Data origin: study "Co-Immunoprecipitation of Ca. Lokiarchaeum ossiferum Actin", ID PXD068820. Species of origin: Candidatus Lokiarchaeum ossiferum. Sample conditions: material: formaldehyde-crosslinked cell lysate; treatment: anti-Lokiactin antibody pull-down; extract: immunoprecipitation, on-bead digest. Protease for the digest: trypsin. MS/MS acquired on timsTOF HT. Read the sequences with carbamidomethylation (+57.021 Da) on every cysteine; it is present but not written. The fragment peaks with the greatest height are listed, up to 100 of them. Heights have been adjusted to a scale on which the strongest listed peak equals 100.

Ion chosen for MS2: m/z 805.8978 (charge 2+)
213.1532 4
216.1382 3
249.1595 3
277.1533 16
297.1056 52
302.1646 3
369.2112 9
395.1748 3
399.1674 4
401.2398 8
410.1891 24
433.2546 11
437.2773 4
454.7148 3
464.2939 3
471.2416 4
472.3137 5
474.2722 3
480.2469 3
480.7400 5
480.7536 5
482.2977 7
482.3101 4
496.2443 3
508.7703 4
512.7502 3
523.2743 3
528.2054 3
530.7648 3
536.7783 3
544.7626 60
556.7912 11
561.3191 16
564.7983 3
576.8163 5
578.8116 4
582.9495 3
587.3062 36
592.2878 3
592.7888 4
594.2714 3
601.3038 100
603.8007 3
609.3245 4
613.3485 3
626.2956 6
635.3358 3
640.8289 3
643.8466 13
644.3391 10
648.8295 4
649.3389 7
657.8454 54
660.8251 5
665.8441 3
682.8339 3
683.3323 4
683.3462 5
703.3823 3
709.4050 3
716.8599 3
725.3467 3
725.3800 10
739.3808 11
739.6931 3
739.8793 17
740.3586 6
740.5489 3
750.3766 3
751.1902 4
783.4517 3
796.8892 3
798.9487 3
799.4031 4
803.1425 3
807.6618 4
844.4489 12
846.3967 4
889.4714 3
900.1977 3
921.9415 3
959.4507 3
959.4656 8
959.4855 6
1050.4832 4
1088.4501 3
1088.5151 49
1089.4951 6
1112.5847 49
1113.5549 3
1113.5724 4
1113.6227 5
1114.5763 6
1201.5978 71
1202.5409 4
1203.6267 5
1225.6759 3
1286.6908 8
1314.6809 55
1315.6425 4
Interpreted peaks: 249.1595 = a2, 277.1533 = b2, 297.1056 = y2, 399.1674 = internal-PWD, 410.1891 = y3, 433.2546 = b3, 471.2416 = b7-H2O++, 480.2469 = b7++, 523.2743 = y4, 528.2054 = internal-PWDE, 544.7626 = b8++, 561.3191 = b4, 592.2878 = b9-H2O++, 592.7888 = b9-NH3++, 601.3038 = b9++, 648.8295 = b10-H2O++, 649.3389 = b10-NH3++, 657.8454 = b10++, 739.3808 = b11++, 739.8793 = b11++ isotope, 740.3586 = y11-H2O++, 796.8892 = prec-H2O++, 844.4489 = b6, 959.4656 = b7, 1050.4832 = y8, 1088.5151 = b8, 1201.5978 = b9, 1286.6908 = a10, 1314.6809 = b10
Putative peptide: LYRQPWDEILYD (99%)
Modified residues: none
Molecular formula: C76H107N17O22
Monoisotopic mass: 1609.7777 Da
Mass error: +2.1 ppm
Intensity explained: 62%
Bonds covered: 9 of 11
From protein: ATP citrate synthase (NEF87_000072, A0ABY6HJT3)
Taxon: Candidatus Lokiarchaeum
Measured neutral mass: 1609.781 Da